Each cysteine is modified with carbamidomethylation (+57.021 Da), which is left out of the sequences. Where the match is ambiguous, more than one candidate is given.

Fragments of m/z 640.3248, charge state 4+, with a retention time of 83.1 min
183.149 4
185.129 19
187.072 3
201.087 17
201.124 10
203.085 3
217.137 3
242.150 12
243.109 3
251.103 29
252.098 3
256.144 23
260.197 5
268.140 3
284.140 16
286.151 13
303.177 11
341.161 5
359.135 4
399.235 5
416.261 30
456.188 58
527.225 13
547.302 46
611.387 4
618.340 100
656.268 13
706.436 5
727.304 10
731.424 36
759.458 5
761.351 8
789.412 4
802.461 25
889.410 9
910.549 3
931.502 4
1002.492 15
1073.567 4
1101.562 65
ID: IGVCHGHQIVPWGDAEALAMLQR - 0.99
Calculated monoisotopic mass: 2557.2682 Da
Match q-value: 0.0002
Stretches of unproven order: I1-H5, G6-H7, P11-A15, Q22-R23
Matched peaks: 185.129 is internal AL; 187.072 is internal DA; 201.087 is internal AE; 203.085 is internal AM; 242.150 is internal QI; 284.140 is b5++; 286.151 is y2-NH3+; 303.177 is y2+; 341.161 is internal PWG; 359.135 is internal WGD; 399.235 is y3-NH3+; 416.261 is y3+; 456.188 is internal PWGD; 527.225 is internal PWGDA; 547.302 is y4+; 618.340 is y5+; 656.268 is internal PWGDAE; 731.424 is y6+; 761.351 is b7+; 802.461 is y7+; 889.410 is b8+; 931.502 is y8+; 1002.492 is b9+; 1073.567 is a10+; 1101.562 is b10+

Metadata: The peptides result from digestion with trypsin. Instrument of acquisition: Q Exactive.